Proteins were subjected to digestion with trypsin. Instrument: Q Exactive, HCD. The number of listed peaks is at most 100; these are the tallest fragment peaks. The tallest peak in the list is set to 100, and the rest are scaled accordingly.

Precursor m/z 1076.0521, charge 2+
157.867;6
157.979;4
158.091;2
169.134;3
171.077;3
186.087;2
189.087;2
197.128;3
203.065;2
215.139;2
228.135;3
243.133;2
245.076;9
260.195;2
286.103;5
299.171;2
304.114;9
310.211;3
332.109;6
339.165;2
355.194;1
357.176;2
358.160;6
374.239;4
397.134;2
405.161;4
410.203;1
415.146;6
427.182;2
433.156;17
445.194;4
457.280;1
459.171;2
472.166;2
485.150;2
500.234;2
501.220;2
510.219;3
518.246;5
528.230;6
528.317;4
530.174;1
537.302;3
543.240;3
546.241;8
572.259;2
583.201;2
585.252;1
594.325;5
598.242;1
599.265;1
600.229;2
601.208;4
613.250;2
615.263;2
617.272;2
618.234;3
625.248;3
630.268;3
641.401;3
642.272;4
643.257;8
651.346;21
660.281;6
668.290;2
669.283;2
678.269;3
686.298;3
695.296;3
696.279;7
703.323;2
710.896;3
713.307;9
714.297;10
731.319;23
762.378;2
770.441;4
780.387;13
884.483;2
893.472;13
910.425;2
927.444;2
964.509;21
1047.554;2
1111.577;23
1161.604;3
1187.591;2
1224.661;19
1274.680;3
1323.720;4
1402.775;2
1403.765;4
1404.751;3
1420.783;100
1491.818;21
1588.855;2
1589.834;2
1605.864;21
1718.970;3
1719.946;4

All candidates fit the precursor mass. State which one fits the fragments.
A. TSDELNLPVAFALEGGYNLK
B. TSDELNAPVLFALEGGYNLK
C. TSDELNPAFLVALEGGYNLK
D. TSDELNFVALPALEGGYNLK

B, which is TSDELNAPVLFALEGGYNLK.

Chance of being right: 0.99
Ion assignments:
- 158.091: int. NA-CO
- 169.134: int. PV-CO
- 171.077: b2-H2O
- 186.087: int. NA
- 189.087: b2
- 197.128: int. PV
- 203.065: int. SD
- 215.139: int. EL-CO
- 228.135: int. LN
- 243.133: int. EL
- 245.076: int. DE
- 260.195: y2
- 286.103: b3-H2O
- 299.171: int. LNA
- 304.114: b3
- 310.211: int. PVL
- 332.109: int. SDE
- 339.165: int. ELN-H2O
- 357.176: int. ELN
- 358.160: int. DEL
- 374.239: y3
- 405.161: a4
- 415.146: b4-H2O
- 433.156: b4
- 445.194: int. SDEL
- 457.280: int. PVLF
- 518.246: a5
- 528.230: b5-H2O
- 528.317: int. PVLFA
- 537.302: y4
- 546.241: b5
- 594.325: y5
- 641.401: int. PVLFAL
- 642.272: b6-H2O
- 643.257: b6-NH3
- 651.346: y6
- 660.281: b6
- 703.323: a7
- 710.896: y13²⁺
- 713.307: b7-H2O
- 714.297: b7-NH3
- 731.319: b7
- 762.378: y7-H2O
- 780.387: y7
- 893.472: y8
- 927.444: b9
- 964.509: y9
- 1111.577: y10
- 1187.591: b11
- 1224.661: y11
- 1323.720: y12
- 1402.775: y13-H2O
- 1403.765: y13-NH3
- 1420.783: y13
- 1491.818: y14
- 1605.864: y15